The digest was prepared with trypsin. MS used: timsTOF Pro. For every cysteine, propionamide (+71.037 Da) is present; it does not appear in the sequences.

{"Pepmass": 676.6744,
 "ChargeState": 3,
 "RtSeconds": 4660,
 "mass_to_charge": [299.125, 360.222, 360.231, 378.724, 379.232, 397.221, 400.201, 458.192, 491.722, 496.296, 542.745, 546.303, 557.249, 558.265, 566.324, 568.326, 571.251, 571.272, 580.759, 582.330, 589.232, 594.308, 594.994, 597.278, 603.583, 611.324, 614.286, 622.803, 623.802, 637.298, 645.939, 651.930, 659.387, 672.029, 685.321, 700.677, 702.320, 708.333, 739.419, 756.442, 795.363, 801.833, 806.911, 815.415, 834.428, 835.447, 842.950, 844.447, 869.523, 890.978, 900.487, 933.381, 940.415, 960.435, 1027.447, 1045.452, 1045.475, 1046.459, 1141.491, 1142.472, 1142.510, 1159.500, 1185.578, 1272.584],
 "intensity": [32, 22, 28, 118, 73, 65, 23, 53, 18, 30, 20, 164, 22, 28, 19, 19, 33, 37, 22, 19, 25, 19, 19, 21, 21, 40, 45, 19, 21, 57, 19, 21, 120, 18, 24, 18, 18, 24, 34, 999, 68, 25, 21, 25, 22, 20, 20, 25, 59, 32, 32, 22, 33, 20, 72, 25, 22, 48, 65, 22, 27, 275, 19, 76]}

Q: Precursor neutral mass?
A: 2027.001 Da, where the mass equals 3 times (m/z − 1.00728).

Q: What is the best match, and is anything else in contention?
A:
1. DDLNLHSYSNLPIWVNK | 0.99

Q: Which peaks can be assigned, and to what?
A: 360.222: y_3 | 546.303: y_4 | 659.387: y_5 | 756.442: y_6 | 378.724: y_6^2+ | 869.523: y_7 | 842.950: y_14^2+ | 458.192: b_4 | 571.272: b_5 | 708.333: b_6 | 795.363: b_7 | 1045.452: b_9 | 1159.500: b_10 | 1272.584: b_11 | 685.321: b_12^2+ | 739.419: y_6-17 | 834.428: y_14-17^2+ | 890.978: y_15-17^2+ | 940.415: b_8-18 | 1027.447: b_9-18 | 1141.491: b_10-18 | 1142.472: b_10-17 | 571.251: b_10-18^2+ | 397.221: int(PIW)

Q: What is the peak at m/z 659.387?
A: m/z 659.387 is identified as y_5, representing the last 5 residues (IWVNK), charge 1+.

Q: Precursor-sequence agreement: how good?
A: The theoretical value, m/z 676.6777, yields a relative error of -4.9 ppm.

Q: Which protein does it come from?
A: Cytoplasmic dynein 1 heavy chain 1 (DYNC1H1, Q14204), residues 886 to 902.